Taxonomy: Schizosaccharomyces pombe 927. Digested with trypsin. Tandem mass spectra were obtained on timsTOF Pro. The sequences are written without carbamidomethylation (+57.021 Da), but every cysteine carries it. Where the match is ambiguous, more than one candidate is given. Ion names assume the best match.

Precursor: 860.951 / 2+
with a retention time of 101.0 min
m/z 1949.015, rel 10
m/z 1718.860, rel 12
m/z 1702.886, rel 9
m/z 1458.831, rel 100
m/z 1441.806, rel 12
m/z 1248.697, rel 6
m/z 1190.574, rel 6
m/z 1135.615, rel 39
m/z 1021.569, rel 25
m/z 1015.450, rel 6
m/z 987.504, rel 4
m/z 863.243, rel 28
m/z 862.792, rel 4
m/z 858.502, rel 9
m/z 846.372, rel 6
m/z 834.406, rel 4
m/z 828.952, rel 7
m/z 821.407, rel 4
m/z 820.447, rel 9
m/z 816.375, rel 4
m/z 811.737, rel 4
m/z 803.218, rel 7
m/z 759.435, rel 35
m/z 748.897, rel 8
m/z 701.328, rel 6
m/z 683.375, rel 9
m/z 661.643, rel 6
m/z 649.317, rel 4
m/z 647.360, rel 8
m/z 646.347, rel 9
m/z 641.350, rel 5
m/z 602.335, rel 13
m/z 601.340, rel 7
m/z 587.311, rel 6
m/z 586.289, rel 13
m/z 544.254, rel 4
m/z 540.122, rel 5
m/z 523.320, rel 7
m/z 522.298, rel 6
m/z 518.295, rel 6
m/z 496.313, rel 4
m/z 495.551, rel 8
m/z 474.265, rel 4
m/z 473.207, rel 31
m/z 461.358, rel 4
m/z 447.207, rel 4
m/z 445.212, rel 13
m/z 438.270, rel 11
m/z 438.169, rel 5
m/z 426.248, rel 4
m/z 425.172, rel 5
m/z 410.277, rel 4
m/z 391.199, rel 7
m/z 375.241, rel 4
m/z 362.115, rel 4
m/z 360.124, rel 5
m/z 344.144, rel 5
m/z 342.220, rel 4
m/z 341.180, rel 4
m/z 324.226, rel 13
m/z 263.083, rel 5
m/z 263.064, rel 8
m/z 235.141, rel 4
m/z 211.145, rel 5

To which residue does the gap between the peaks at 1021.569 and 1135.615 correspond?
Taking the difference yields 114.046, in agreement with asparagine (N), residue mass 114.043.

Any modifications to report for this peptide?
Yes, it carries oxidation on M2.

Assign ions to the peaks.
1458.831: y12, 1135.615: y9, 759.435: y6, 473.207: b4, 1021.569: y8, 445.212: a4, 586.289: b5, 324.226: internal-PLL, 1441.806: y12-17, 438.270: internal-PLLN, 858.502: y7, 646.347: y5, 263.064: b2, 828.952: precursor-64^2, 391.199: internal-LNY, 518.295: y4, 1248.697: y10, 846.372: b7-17, 211.145: internal-PL, 360.124: b3

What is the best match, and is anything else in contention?
DM[Oxidation]PLLNYVIQETLR (confidence 0.99)

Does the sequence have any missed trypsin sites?
Missed cleavages: none.

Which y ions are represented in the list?
y4, y5, y6, y7, y8, y9, y10 and y12.